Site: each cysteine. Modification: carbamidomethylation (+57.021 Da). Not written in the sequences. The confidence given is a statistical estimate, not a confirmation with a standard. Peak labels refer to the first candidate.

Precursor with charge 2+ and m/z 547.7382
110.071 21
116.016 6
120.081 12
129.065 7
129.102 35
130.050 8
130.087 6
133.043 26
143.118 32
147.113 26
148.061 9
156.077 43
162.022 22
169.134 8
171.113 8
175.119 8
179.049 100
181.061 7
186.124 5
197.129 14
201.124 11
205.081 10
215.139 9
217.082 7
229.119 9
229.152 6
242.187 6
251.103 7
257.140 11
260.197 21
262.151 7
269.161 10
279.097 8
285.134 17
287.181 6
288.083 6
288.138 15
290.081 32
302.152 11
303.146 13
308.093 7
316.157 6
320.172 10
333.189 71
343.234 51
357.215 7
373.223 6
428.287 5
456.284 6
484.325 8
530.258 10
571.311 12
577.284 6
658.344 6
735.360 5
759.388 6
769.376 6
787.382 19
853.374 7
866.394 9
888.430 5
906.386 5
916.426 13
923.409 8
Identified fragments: {"imm. C(cam)": 133.043, "y1": 179.049, "b2": 242.187, "y2-H2O": 290.081, "y2": 308.093, "b3": 357.215, "a4": 428.287, "b4": 456.284, "b5": 571.311, "b6": 658.344, "a7": 759.388, "b7-H2O": 769.376, "b7": 787.382, "a8": 888.430, "b8": 916.426}
Candidate: KLDVDSEEC
Confidence: 99%
Modifications: only the fixed ones
Chemical formula: C43H71N11O20S
Calculated mass: 1093.4598 Da
Mass error: +1.9 ppm
Explained intensity: 28%
Bond coverage: 7 of 8
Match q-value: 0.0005
Source protein: Elongation factor 1-gamma (eef1g, Q6PE25)
Residues: 406-414
Taxon: Danio rerio
Observed mass: 1093.462 Da
Termini: one end was not made by the enzyme

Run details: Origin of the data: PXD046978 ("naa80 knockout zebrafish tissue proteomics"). This one is from Danio rerio. The sample: material: gut; genotype: wild type. For digestion, trypsin was used. The peptide ions were fragmented by HCD; the mass spectrometer was Orbitrap Exploris 480.